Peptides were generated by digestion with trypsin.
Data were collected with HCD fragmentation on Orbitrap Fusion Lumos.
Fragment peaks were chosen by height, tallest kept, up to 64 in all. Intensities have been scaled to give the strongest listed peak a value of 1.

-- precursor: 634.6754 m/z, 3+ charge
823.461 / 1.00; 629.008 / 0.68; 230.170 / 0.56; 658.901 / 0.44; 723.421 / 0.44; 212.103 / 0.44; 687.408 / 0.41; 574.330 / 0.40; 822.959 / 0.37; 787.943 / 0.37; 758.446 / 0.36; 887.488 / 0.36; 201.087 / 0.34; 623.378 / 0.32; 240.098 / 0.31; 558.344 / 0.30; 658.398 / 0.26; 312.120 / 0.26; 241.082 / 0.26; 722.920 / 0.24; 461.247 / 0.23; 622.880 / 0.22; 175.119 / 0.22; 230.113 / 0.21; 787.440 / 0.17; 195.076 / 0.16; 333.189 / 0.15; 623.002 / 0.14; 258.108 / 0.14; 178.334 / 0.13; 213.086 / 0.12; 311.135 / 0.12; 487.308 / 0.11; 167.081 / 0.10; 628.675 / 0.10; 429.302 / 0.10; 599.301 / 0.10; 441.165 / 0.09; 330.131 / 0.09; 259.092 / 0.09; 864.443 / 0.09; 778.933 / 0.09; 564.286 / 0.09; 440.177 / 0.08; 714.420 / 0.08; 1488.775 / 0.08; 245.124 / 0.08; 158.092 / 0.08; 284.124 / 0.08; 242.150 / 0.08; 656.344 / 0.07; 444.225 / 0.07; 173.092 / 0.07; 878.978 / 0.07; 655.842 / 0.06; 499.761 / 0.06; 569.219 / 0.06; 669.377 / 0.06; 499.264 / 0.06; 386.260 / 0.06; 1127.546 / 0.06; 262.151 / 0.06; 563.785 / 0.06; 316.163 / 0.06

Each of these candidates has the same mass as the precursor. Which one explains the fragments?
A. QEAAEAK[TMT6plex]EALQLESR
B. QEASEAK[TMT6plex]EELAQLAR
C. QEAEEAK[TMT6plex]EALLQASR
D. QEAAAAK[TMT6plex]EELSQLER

(C)
The number of matched b and y ions is 8 for A, 8 for B, 14 for C and 6 for D.

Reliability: near certain
Peak labels:
158.092	y1-NH3
173.092	int(EA-CO)
175.119	y1
201.087	int(EA)
230.113	a2
230.170	intact tag
240.098	b2-H2O
241.082	b2-NH3
242.150	int(LQ)
245.124	y2-NH3
258.108	b2
259.092	int(EE)
262.151	y2
311.135	b3-H2O
312.120	b3-NH3
316.163	y3-NH3
330.131	int(EAE)
333.189	y3
429.302	int(AK[TMT6plex])
440.177	b4-H2O
441.165	b4-NH3
461.247	y4
487.308	int(K[TMT6plex]E)
499.264	b7-H2O^2
499.761	b7-H2O^2+i
558.344	int(EAK[TMT6plex])
563.785	b8-H2O^2
569.219	b5-H2O
574.330	y5
599.301	b9-H2O^2
622.880	y9^2
623.378	y9^2+i
628.675	prec-H2O^3
655.842	b10-H2O^2
656.344	b10-H2O^2+i
658.398	y10^2
687.408	y6
722.920	y11^2
758.446	y7
778.933	y12-NH3^2
787.440	y12^2
822.959	y13^2
887.488	y8
1127.546	b8-NH3